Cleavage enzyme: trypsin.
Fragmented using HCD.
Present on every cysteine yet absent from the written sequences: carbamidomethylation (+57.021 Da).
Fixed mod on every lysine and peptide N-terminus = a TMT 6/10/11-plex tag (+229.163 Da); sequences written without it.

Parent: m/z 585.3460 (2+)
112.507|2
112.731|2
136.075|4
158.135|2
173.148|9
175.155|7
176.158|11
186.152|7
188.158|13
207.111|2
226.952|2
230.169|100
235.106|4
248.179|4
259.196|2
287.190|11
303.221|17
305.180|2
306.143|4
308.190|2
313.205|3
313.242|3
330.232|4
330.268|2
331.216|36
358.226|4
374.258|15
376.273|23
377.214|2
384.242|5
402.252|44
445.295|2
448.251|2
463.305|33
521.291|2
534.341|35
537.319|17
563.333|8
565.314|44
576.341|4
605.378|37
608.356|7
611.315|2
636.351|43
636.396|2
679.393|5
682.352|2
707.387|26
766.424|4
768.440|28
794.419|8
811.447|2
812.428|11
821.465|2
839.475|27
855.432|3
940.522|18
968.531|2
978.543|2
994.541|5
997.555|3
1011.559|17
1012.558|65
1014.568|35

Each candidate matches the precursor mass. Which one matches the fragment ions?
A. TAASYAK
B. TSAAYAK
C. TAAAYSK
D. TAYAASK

Answer: D

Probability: 99%
Fragment matches: whole tag 230.17; b3 565.31; b2 402.25; b4 636.35; y4 605.38; b1 331.22; y3 534.34; y2 463.31; y5 768.44; y6 839.48; b5 707.39; y1 376.27; a1 303.22; a3 537.32; a2 374.26; b6 794.42; a4 608.36; a5 679.39; b2-18 384.24; a6 766.42; immonium Y 136.08; parent-18^2 576.34; AYA internal 306.14; AY internal 235.11; y2-18 445.30; y6-18 821.47; AY-28 internal 207.11